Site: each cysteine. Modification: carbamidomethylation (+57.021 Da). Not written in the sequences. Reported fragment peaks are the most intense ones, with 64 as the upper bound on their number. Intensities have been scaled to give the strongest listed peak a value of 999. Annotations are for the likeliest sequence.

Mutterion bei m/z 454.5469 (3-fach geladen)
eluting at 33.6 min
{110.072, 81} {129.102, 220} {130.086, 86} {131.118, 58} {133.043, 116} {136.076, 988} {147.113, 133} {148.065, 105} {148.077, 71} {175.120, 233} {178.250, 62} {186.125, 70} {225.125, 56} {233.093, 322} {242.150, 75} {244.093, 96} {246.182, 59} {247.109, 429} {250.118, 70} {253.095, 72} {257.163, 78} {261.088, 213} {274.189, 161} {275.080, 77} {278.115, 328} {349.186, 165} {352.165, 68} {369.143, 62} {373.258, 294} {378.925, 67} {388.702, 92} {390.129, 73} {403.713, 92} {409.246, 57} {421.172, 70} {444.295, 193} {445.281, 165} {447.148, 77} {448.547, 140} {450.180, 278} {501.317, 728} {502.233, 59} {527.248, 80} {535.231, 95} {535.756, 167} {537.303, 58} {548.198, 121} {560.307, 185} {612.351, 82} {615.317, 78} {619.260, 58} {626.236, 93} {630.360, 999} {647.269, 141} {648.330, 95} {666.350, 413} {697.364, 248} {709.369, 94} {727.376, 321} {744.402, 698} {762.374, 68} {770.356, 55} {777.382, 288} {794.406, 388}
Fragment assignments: 136.076 is imm(Y), 450.180 is b7-H2O++, 697.364 is y6, 129.102 is y1-H2O, 560.307 is y5, 535.756 is y9++, 445.281 is y4, 349.186 is y6++, 647.269 is b5-H2O, 448.547 is prec-H2O+++, 147.113 is y1, 548.198 is b4-H2O, 133.043 is imm(C(cam)), 535.231 is b9-H2O++, 130.086 is y1-NH3, 110.072 is imm(H), 527.248 is y9-NH3++, 257.163 is y2-H2O, 352.165 is VHD internal
Top candidate: QYCNVHDIGQK
Confidence: near certain
Mods: only the fixed ones
Calculated monoisotopic mass: 1360.6194 Da
Precursor mass error: -0.4 ppm
Matched intensity: 30%
Bonds covered: 5 of 10
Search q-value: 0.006
Protein's organism: Caenorhabditis elegans
Another precursor seems to contribute: YNEGAVVR, charge 2, m/z 454.24; its peaks: 175.120 is y1, 274.189 is y2, 278.115 is b2, 373.258 is y3, 444.295 is y4, 501.317 is y5, 630.360 is y6, 744.402 is y7

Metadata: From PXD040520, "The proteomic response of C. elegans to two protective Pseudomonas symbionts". The sample derives from Caenorhabditis elegans. Recorded for this sample: material: whole body; genotype: wild type; treatment: Escherichia coli OP50 (control); time: 12 h post L4 (young adult); medium: peptone-free medium plates. Proteins were cut into peptides with trypsin. Which instrument and fragmentation? Orbitrap Fusion Lumos and HCD.